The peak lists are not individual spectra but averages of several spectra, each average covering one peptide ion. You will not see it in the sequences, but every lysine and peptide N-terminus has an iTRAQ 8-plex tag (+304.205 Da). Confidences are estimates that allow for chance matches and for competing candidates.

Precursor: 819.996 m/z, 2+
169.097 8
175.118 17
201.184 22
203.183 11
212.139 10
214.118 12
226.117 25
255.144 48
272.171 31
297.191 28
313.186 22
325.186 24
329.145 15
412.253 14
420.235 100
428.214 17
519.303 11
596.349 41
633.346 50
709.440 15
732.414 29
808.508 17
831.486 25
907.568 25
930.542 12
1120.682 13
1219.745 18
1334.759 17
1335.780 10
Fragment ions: y1 175.118, y2 272.171, y6 596.349, y7 709.440, y8 808.508, y9 907.568, y11 1120.682, y12 1219.745, b1 420.235, b2 519.303, b3 633.346, b4 732.414, b5 831.486, b6 930.542, y2-NH3 255.144, PA internal 169.097, VN internal 214.118, PAG internal 226.117, VNV internal 313.186, PAGV internal 325.186, VNVV internal 412.253
Assignment: DVNVVVIPAGVPR
Chance of being right: 99%
Modifications: only the fixed ones
Formula: C67[13C]7H127N20[15N]O20
Taxon: Arabidopsis thaliana

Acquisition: Material from Arabidopsis thaliana was analysed. Tandem mass spectra were obtained by HCD.